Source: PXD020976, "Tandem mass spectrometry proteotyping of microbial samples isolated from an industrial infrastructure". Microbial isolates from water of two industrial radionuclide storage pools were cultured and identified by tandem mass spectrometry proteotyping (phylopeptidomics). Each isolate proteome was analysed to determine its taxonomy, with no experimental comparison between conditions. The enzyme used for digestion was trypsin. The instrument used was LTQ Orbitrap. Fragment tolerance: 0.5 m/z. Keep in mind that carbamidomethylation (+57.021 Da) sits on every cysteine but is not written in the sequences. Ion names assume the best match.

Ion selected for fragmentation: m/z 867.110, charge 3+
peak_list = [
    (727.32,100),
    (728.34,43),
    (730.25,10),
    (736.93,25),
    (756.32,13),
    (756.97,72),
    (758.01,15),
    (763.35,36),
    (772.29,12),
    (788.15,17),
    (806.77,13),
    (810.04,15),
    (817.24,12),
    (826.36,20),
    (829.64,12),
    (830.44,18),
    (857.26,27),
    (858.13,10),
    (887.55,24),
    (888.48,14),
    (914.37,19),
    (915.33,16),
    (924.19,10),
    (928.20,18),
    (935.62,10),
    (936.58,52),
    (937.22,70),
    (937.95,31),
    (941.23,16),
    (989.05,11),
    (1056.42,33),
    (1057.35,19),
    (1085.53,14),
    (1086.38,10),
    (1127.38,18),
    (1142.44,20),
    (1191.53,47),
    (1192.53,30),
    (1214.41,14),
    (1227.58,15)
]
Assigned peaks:
- y7, 727.32
- y8, 826.36
- y10, 1056.42
- y11, 1127.38
- y12, 1214.41
- y18++, 935.62
- b8, 730.25
- b15++, 736.93
- b16++, 772.29
- b18++, 887.55
- b19++, 937.22
- b22++, 1085.53
- b23++, 1142.44
- b24++, 1191.53
- b16-H2O++, 763.35
- y7 isotope, 728.34
- y10 isotope, 1057.35
First choice: DAAMQAAAMKPVSLSADDVPAELVAK
Reliability: secure, 99%
PTMs: none | Bonds covered: 9 of 25 | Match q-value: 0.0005 | Measured neutral mass: 2598.308 Da